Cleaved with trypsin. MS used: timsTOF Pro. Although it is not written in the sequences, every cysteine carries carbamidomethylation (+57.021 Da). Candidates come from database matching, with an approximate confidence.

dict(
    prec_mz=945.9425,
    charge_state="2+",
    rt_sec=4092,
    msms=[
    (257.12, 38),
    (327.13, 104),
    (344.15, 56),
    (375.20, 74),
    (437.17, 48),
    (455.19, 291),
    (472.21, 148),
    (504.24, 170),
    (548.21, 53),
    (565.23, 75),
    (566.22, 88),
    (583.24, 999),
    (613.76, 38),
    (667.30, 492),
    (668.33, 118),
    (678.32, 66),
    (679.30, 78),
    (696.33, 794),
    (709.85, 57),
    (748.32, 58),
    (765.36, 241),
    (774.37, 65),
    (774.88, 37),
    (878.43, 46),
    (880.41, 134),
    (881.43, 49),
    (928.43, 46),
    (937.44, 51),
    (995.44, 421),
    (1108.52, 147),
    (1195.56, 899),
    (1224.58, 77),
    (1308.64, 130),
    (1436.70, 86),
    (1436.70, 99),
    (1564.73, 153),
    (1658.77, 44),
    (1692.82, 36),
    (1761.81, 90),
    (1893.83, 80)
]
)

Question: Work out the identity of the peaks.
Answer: 375.20: y3 | 504.24: y4 | 667.30: y5 | 880.41: y7 | 995.44: y8 | 1108.52: y9 | 1195.56: y10 | 1308.64: y11 | 1436.70: y12 | 1692.82: y14 | 327.13: b3 | 455.19: b4 | 583.24: b5 | 696.33: b6 | 1224.58: b11 | 709.85: y12-H2O^2+ | 774.37: y13-NH3^2+ | 881.43: y15-H2O^2+ | 565.23: b5-H2O | 566.22: b5-NH3 | 678.32: b6-H2O | 679.30: b6-NH3 | 765.36: b7-H2O | 878.43: b8-H2O | 668.33: a6 | 257.12: internal-QQ | 344.15: internal-SQQ | 472.21: internal-SQQQ

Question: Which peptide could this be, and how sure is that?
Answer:
1. (pyro)-QSQQQISLDNVYEEAR | 99%

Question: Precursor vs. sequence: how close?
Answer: Against the calculated m/z of 945.9450, the error is -2.7 ppm.

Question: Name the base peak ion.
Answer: The annotation at m/z 583.24 is b5, which stands for the first 5 residues (QSQQQ), charge 1+.

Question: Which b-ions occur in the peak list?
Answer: b3, b4, b5, b6 and b11.

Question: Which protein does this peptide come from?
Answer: Fibronectin (LOC113044581, A0A6P6JME4, Carassius auratus), residues 32 to 47.